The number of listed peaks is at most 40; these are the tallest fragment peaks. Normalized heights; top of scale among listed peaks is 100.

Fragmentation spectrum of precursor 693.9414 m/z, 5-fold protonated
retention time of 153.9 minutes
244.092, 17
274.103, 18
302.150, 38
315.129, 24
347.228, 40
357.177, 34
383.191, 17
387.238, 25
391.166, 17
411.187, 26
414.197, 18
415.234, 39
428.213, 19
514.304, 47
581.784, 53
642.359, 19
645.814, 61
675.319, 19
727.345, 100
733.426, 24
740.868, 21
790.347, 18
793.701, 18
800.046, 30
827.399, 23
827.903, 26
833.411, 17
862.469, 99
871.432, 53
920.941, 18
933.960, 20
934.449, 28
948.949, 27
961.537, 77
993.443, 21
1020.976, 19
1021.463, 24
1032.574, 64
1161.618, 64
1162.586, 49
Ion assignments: internal-GGE = 244.092; internal-GES = 274.103; internal-PGF = 302.150; internal-PTGT = 357.177; internal-PTGTG = 414.197; internal-PGFI = 415.234; internal-PGFIV = 514.304; y(9)²⁺ = 581.784; internal-PGFIVQ = 642.359; y(11)²⁺ = 645.814; y(5) = 675.319; y(12)²⁺ = 727.345; y(6) = 790.347; y(14)²⁺ = 827.399; y(14)²⁺ 13C = 827.903; y(17)²⁺ = 948.949; y(19)²⁺ = 1020.976
Best hit: VVPGFIVQGGDPTGTGSGGESIYGAPFKDEFHSR
Estimated probability: 60%
Other candidates: another sequence or form (40%)

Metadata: Species of origin: Homo sapiens. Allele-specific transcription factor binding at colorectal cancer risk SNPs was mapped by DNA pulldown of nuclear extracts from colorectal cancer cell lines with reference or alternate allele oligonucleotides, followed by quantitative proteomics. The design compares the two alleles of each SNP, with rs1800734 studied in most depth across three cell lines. The sample: strain: LoVo. Digest: trypsin. The peptide ions were fragmented by HCD.